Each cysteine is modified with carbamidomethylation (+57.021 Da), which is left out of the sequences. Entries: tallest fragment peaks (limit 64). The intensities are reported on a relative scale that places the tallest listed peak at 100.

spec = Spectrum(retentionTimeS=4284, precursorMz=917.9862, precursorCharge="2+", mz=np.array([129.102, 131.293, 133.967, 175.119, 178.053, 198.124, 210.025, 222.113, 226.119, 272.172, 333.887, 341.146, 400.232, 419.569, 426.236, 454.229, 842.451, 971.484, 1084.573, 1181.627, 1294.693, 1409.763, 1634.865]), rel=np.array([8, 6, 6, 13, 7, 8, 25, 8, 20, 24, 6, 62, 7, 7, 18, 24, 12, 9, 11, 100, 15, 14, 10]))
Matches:
* VTPQDLPLEQGEKQPR (confidence 99%)
Modified residues: none
Monoisotopic mass: 1833.9585 Da
Matched intensity: 83%
Bonds covered: 10 of 15
Protein match: Small ribosomal subunit protein mS29 (LtaPh_1200400, A0A640KGW8)
Taxon: Leishmania tarentolae
Assignments: 175.119: y_1 | 198.124: int. PQ-CO | 226.119: int. PQ | 272.172: y_2 | 341.146: int. PQD | 400.232: y_3 | 426.236: b_4 | 454.229: int. PQDL | 842.451: y_7 | 971.484: y_8 | 1084.573: y_9 | 1181.627: y_10 | 1294.693: y_11 | 1409.763: y_12 | 1634.865: y_14

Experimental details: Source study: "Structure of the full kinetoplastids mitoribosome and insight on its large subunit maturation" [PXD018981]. Species listed for the study: Leishmania tarentolae and Trypanosoma cruzi cruzi. Digestion enzyme: trypsin. Tandem mass spectra were obtained on Q Exactive by means of HCD fragmentation.